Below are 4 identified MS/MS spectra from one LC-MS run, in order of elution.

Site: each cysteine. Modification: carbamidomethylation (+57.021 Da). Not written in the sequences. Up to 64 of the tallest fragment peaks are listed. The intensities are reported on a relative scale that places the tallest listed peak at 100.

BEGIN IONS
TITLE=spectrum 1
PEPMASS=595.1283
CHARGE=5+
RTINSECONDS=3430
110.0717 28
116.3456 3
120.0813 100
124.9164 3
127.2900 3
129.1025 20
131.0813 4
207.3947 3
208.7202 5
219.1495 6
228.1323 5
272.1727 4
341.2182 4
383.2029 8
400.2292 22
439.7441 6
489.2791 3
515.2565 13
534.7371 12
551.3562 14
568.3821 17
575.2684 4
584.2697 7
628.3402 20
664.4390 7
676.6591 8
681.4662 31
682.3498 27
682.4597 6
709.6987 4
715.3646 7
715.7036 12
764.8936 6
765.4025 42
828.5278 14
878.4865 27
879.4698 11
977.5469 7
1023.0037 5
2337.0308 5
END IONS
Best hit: KVLINLFVGTDDKNSVNHVIHIDQPR [90%]
Chemical formula: C132H215N39O39
Precursor error: +0.4 ppm
Bond coverage: 12 of 25
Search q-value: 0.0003
Species: Homo sapiens
Matched peaks: 110.0717 [H immonium]; 120.0813 [F immonium]; 228.1323 [internal IN]; 272.1727 [y2]; 341.2182 [internal LIN]; 383.2029 [y6^2]; 400.2292 [y3]; 439.7441 [y7^2]; 489.2791 [y8^2]; 515.2565 [y4]; 551.3562 [b5-NH3]; 568.3821 [b5]; 628.3402 [y5]; 664.4390 [b6-NH3]; 681.4662 [b6]; 682.3498 [y18^3]; 715.3646 [y19^3]; 715.7036 [y19^3+i]; 764.8936 [y13^2]; 765.4025 [y6]; 828.5278 [b7]; 878.4865 [y7]; 977.5469 [y8]; 1023.0037 [y18^2]

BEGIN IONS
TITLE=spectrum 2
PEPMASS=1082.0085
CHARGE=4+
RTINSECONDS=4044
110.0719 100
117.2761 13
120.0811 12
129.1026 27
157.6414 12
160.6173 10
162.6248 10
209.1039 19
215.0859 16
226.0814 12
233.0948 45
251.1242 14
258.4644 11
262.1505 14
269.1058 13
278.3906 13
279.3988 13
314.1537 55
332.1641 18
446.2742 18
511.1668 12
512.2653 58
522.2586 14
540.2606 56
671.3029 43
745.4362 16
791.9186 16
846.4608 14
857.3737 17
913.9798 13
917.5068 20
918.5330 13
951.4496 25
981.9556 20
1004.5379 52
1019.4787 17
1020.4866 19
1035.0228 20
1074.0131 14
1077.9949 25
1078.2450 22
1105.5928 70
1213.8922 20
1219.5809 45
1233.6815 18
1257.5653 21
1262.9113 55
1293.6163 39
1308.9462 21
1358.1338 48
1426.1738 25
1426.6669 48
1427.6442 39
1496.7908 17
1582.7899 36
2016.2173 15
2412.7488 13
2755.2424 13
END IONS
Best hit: MTVAHMWFDNQIHEADTTENQSGVSFDKTSATWLALSR [90%]
Chemical formula: C188H282N52O62S2
Precursor error: +2.2 ppm
Bond coverage: 14 of 37
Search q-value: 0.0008
Species: Homo sapiens
Matched peaks: 110.0719 [H immonium]; 120.0811 [F immonium]; 209.1039 [internal AH]; 215.0859 [b2-H2O]; 233.0948 [b2]; 262.1505 [y2]; 269.1058 [internal HM]; 314.1537 [b3-H2O]; 332.1641 [b3]; 446.2742 [y4]; 512.2653 [a5]; 522.2586 [b5-H2O]; 540.2606 [b5]; 671.3029 [b6]; 745.4362 [y6]; 791.9186 [y14^2]; 857.3737 [b7]; 917.5068 [y8]; 1004.5379 [y9]; 1105.5928 [y10]; 1233.6815 [y11]; 1426.1738 [y26^2]; 1426.6669 [y26^2+i]

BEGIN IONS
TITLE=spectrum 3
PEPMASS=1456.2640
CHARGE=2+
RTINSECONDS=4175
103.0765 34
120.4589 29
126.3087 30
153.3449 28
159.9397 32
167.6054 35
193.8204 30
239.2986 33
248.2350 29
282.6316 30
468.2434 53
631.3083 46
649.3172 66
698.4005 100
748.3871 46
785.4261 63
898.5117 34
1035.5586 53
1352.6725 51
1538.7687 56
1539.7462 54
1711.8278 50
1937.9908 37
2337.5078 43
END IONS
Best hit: SIVDAYVLLNLGDSVTTDHISPAGNIAR [90%]
Chemical formula: C127H207N35O43
Precursor error: +1.6 ppm
Bond coverage: 9 of 27
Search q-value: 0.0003
Species: Homo sapiens
Matched peaks: 468.2434 [b5-H2O]; 631.3083 [b6-H2O]; 649.3172 [b6]; 698.4005 [y7]; 748.3871 [b7]; 785.4261 [y8]; 898.5117 [y9]; 1035.5586 [y10]; 1352.6725 [y13]; 1538.7687 [y15]; 1937.9908 [y19]

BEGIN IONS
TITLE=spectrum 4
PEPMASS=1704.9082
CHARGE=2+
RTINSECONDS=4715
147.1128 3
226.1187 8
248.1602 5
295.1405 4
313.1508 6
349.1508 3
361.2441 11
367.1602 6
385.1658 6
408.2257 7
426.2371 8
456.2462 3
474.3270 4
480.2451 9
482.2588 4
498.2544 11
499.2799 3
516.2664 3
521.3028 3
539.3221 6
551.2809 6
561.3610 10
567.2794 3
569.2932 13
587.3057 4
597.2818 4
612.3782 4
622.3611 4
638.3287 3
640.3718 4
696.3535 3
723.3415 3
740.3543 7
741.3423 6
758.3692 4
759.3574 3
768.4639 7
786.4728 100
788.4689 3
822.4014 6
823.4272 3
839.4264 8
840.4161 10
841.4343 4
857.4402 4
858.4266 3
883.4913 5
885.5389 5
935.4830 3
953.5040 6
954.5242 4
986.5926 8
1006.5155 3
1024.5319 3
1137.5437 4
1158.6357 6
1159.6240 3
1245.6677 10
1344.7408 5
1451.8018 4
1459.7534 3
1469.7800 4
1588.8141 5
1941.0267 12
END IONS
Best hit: EATTLANGVLASLNLPAAIEDVSGDTVPQSILTK [99%]
Chemical formula: C148H250N38O53
Precursor error: -0.5 ppm
Bond coverage: 18 of 33
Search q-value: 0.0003
Species: Homo sapiens
Matched peaks: 147.1128 [y1]; 226.1187 [internal PQ]; 248.1602 [y2]; 295.1405 [internal PQS-H2O]; 313.1508 [internal PQS]; 361.2441 [y3]; 426.2371 [internal TVPQ]; 474.3270 [y4]; 482.2588 [internal PAAIE]; 498.2544 [b5-H2O]; 516.2664 [b5]; 539.3221 [internal PQSIL]; 561.3610 [y5]; 569.2932 [b6-H2O]; 587.3057 [b6]; 740.3543 [b8-H2O]; 741.3423 [b8-NH3]; 758.3692 [b8]; 768.4639 [y7-H2O]; 786.4728 [y7]; 839.4264 [b9-H2O]; 840.4161 [b9-NH3]; 857.4402 [b9]; 885.5389 [y8]; 953.5040 [b10-NH3]; 986.5926 [y9]; 1024.5319 [b11-NH3]; 1158.6357 [y11]; 1245.6677 [y12]; 1344.7408 [y13]; 1459.7534 [y14]; 1588.8141 [y15]; 1941.0267 [y19]

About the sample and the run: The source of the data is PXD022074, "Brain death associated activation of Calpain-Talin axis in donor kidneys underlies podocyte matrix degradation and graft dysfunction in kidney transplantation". Derived from Homo sapiens. Protein cleavage by trypsin. The mass spectrometer was Q Exactive HF.